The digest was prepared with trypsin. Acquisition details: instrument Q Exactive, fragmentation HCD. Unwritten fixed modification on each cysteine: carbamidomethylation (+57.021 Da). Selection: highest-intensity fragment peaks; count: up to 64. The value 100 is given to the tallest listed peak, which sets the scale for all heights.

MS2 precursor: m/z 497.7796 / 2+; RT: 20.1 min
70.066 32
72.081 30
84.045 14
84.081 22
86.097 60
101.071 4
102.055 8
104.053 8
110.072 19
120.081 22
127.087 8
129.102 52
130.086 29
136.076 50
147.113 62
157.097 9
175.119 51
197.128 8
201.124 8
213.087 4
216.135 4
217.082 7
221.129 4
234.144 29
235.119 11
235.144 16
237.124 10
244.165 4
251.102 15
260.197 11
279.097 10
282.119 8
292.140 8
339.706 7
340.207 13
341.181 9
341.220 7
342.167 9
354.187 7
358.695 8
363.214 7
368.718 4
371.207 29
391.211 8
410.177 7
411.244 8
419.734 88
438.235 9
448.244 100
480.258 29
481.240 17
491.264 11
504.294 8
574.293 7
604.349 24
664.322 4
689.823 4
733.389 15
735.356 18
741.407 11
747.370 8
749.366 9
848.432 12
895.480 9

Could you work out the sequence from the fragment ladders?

A neutral mass of 993.545 Da follows from the precursor at m/z 497.7796 with charge 2+.

Beginning at water plus a proton (19.018), read the y ions from the C-terminus:
y1 147.113: +128.095 = K
y2 260.197: +113.084 = L/I
y4 491.264: +231.067 = maybe A + C(+57.02); order not shown
y5 604.349: +113.085 = L/I
y6 741.407: +137.058 = H
y8 895.480: +154.073 = maybe G + P; order not shown
Final y -> MH+: 99.07 = V

The b ladder begins at 1.007 (a proton) and is read from the N-terminus:
b 157.097: +156.090 = maybe R, or G + V; order not shown
b 391.211: +234.114 = maybe A + Y, or F + S, or H + P; order not shown
b 504.294: +113.083 = L/I
b 664.322: +160.028 = C(+57.02)
b 735.356: +71.034 = A
Last b -> MH+ - H2O (whole peptide): 241.19 = maybe K + L/I; order not shown

Across the two ladders, b 157.097 to the complement of y 895.480: 57.02 = G
Across the two ladders, b 157.097 to the complement of y 741.407: 97.06 = P

This spectrum was matched to VGPHICALK, which has a computed mass of 993.543 Da. The ladders do not distinguish L from I.

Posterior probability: 0.99
Annotated peaks: 147.113 is y1; 260.197 is y2; 491.264 is y4; 604.349 is y5; 741.407 is y6; 371.207 is y6++; 419.734 is y7++; 895.480 is y8; 448.244 is y8++; 157.097 is b2; 391.211 is b4; 504.294 is b5; 664.322 is b6; 735.356 is b7; 130.086 is y1-NH3; 129.102 is a2; 363.214 is a4; 235.119 is PH internal; 292.140 is GPH internal; 70.066 is Imm-P; 72.081 is Imm-V; 84.081 is Imm-K-NH3; 86.097 is Imm-L/I; 110.072 is Imm-H